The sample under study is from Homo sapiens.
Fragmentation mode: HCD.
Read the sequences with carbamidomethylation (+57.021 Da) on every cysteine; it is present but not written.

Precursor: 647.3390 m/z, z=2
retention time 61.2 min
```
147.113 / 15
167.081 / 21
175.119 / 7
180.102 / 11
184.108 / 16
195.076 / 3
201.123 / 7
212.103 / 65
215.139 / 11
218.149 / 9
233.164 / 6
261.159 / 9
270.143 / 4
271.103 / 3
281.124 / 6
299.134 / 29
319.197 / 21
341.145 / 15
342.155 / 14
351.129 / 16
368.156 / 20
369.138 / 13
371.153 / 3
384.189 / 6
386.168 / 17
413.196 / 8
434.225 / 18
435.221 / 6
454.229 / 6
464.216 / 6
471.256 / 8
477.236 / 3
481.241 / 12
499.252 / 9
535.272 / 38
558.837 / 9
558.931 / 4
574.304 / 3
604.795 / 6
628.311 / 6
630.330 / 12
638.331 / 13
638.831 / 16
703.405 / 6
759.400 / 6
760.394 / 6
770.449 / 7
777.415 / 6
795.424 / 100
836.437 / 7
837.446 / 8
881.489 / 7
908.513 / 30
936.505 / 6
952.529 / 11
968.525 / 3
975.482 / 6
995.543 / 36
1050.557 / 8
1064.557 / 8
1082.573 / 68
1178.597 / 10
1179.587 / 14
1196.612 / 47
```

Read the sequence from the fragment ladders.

The precursor ion at m/z 647.3390 carries charge 2+, so its neutral mass is 1292.663 Da.

With water plus a proton (19.018) as the starting point, the y ladder from the C-terminus reads:
y1 147.113: +128.095 = K
y2 218.149: +71.036 = A
y3 319.197: +101.048 = T
y4 434.225: +115.028 = D
y5 535.272: +101.047 = T
y7 795.424: +260.152 = a gap (could be F + L/I, in either order)
y8 908.513: +113.089 = L/I
y9 995.543: +87.030 = S
y10 1082.573: +87.030 = S
y11 1196.612: +114.039 = N
Spacing between the final y ion and MH+: 97.06 = P

b ladder (N-terminus first), start = proton (1.007):
b2 212.103: +211.096 = a gap (could be N + P, in either order)
b3 299.134: +87.031 = S
b4 386.168: +87.034 = S
b5 499.252: +113.084 = L/I
b7 759.400: +260.148 = a gap (could be F + L/I, in either order)
b9 975.482: +216.082 = a gap (could be D + T, or E + S, in either order)
Last b ion to whole peptide (MH+, less water): 300.18 = a gap, not read here

What the steps support is PNSSL<gap 260.148>TDTAK; they leave the rest open. Read L as L or I.

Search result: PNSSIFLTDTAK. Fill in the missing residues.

260.148: FL, 260.152 by calculation
Total: 1292.661 Da calculated, 1292.663 Da from the precursor.

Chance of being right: 0.99
Annotation: {"795.424": "y(7)", "1082.573": "y(10)", "212.103": "b(2)", "1196.612": "y(11)", "535.272": "y(5)", "995.543": "y(9)", "908.513": "y(8)", "299.134": "b(3)", "319.197": "y(3)", "368.156": "b(4)-18", "434.225": "y(4)", "386.168": "b(4)", "638.831": "p-17^2+", "184.108": "a(2)", "147.113": "y(1)", "1179.587": "y(11)-17", "638.331": "p-18^2+", "369.138": "b(4)-17", "481.241": "b(5)-18", "215.139": "internal LT", "1178.597": "y(11)-18", "218.149": "y(2)", "261.159": "internal IF", "499.252": "b(5)", "471.256": "a(5)", "1064.557": "y(10)-18", "201.123": "y(2)-17", "759.400": "b(7)", "281.124": "b(3)-18", "233.164": "internal IF-28", "435.221": "internal SSIF", "628.311": "b(6)-18", "975.482": "b(9)", "777.415": "y(7)-18", "477.236": "internal FLTD", "195.076": "b(2)-17"}